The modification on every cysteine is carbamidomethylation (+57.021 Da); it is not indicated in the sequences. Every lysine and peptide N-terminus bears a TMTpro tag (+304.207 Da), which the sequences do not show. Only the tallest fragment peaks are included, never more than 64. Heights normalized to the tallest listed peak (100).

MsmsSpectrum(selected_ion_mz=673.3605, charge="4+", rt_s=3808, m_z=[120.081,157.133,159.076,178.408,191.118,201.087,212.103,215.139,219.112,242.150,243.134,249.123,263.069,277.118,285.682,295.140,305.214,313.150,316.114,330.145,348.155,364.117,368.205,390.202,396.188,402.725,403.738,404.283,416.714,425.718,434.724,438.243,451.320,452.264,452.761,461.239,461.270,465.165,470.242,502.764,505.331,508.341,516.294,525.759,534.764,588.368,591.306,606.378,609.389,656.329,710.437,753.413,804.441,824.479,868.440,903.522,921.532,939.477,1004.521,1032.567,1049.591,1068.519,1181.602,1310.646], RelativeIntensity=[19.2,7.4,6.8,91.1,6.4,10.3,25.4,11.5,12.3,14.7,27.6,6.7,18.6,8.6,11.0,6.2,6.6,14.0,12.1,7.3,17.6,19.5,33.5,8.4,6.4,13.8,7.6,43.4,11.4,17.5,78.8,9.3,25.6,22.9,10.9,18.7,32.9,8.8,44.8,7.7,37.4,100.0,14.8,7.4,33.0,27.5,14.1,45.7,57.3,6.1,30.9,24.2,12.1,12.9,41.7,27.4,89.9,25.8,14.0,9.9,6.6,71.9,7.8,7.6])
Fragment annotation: immonium F 120.081; internal TG 159.076; internal FA-CO 191.118; internal AE 201.087; internal PN 212.103; internal EL-CO 215.139; internal FA 219.112; internal IQ 242.150; internal EL 243.134; internal EF-CO 249.123; internal M[Oxidation]D 263.069; internal EF 277.118; internal PNT-H2O 295.140; whole tag 305.214; internal PNT 313.150; internal DAE 316.114; internal EFA-H2O 330.145; internal EFA 348.155; internal TM[Oxidation]D 364.117; internal LEF 390.202; y5-H2O++ 403.738; b1 404.283; y1 451.320; y6-H2O++ 452.264; y6-NH3++ 452.761; internal LEFA 461.239; y6++ 461.270; internal TTM[Oxidation]D 465.165; b2 505.331; y2 508.341; y7-H2O++ 516.294; b3-H2O 588.368; b3 606.378; y3 609.389; y4 710.437; b4 753.413; b5-CH4SO 804.441; y5 824.479; b5 868.440; y6-H2O 903.522; y6 921.532; b6 939.477; b7-CH4SO 1004.521; y7-NH3 1032.567; y7 1049.591; b7 1068.519; b8 1181.602; b9 1310.646
Peptide matches:
1. VTTM[Oxidation]DAELEFAIQPNTTGK | 0.99
Mods: oxidation on M4; Elemental formula: C105[13C]14H194N24[15N]4O39S; Calculated mass: 2689.4130 Da; Error: -0.0 ppm; Backbone bonds with an ion: 16 of 18; Measured neutral mass: 2689.413 Da

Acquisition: Origin (species): Homo sapiens. Recorded for this sample: strain: HCT116; material: cell lysate; extract: soluble fraction after 48-58 °C heat gradient; multiplexed treatments: water control, O-acetyl-ADP-ribose, ADP-ribose, nicotinamide, NAD, AMP (1 mM each). The digestion used trypsin. Acquired on Orbitrap Fusion Lumos with HCD.